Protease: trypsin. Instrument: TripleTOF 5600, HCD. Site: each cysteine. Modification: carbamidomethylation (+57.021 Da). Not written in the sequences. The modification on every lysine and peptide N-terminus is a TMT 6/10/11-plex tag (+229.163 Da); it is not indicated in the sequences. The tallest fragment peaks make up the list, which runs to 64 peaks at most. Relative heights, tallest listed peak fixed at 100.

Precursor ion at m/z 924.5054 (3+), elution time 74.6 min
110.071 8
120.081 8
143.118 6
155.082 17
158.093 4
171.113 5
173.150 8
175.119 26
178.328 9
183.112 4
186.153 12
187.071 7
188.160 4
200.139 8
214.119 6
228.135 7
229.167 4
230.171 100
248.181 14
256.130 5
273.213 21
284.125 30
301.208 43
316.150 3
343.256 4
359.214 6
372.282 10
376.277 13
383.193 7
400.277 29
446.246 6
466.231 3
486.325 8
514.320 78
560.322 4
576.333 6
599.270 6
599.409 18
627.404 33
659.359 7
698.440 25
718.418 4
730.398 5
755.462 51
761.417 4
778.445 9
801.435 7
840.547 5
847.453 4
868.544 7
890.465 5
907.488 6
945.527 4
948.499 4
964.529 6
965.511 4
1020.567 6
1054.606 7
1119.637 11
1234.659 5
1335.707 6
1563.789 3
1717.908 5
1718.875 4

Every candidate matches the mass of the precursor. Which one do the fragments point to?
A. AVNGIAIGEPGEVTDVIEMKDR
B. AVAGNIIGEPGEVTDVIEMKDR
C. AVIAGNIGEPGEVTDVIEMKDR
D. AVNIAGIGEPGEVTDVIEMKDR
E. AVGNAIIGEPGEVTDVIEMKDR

AVNIAGIGEPGEVTDVIEMKDR, choice D.

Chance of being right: 99%
Fragment matches: {"175.119": "y1", "778.445": "y4", "907.488": "y5", "1020.567": "y6", "1119.637": "y7", "560.322": "y7++", "1234.659": "y8", "1335.707": "y9", "1717.908": "y13", "301.208": "b1", "400.277": "b2", "514.320": "b3", "627.404": "b4", "698.440": "b5", "755.462": "b6", "868.544": "b7", "1054.606": "b9", "158.093": "y1-NH3", "761.417": "y4-NH3", "890.465": "y5-NH3", "659.359": "y9-H2O++", "273.213": "a1", "372.282": "a2", "486.325": "a3", "599.409": "a4", "840.547": "a7", "143.118": "GI-CO internal", "155.082": "PG internal", "171.113": "GI internal", "187.071": "GE internal", "200.139": "NI-CO internal", "214.119": "VN internal", "228.135": "NI internal", "284.125": "GEP internal", "316.150": "VTD internal", "383.193": "PGEV internal", "599.270": "PGEVTD internal", "230.171": "whole tag"}